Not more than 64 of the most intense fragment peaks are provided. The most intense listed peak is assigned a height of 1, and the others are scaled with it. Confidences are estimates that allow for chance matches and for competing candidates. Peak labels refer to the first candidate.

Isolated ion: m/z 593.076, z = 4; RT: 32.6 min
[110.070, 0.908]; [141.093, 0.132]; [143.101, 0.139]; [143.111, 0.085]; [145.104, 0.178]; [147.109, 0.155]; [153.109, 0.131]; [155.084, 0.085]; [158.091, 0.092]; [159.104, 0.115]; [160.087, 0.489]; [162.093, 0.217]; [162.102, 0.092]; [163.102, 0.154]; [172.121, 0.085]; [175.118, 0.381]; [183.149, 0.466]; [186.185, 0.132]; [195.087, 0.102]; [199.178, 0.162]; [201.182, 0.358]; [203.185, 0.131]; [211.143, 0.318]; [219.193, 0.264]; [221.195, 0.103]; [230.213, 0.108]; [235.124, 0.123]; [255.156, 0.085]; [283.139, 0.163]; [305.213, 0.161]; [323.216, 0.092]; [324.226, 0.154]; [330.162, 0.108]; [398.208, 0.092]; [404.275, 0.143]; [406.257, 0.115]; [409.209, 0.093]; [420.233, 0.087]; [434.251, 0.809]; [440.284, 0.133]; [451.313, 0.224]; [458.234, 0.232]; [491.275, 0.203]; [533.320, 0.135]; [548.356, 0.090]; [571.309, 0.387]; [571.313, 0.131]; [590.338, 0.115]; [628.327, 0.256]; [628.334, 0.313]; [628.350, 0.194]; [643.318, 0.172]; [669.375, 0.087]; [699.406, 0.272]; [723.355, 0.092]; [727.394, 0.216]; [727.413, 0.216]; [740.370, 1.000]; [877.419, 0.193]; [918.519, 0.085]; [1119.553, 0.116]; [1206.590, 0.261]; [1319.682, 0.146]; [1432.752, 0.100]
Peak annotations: 110.070 imm(H), 158.091 y1-NH3, 175.118 y1, 183.149 int PI-CO, 195.087 int HG, 211.143 int PI, 283.139 int PGQ, 305.213 intact tag, 324.226 int PIL, 406.257 a1, 434.251 b1, 458.234 y4, 571.313 b2, 628.334 b3, 643.318 y6, 699.406 a4, 723.355 y7-NH3, 727.413 b4, 740.370 y7, 877.419 y8, 1119.553 y10, 1206.590 y11, 1319.682 y12, 1432.752 y13
Ranked matches:
1. [iTRAQ8plex]-EHGVPILISEIHPGQPADR - confident
Chemical formula: C98[13C]7H169N30[15N]O31
Calculated mass: 2368.2806 Da
Protein: Golgi-associated PDZ and coiled-coil motif-containing protein (Gopc, Q8BH60)
Precursor neutral mass: 2368.275 Da

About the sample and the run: Organism(s): Mus musculus. Protease used: trypsin. Spectra were acquired on TripleTOF 5600.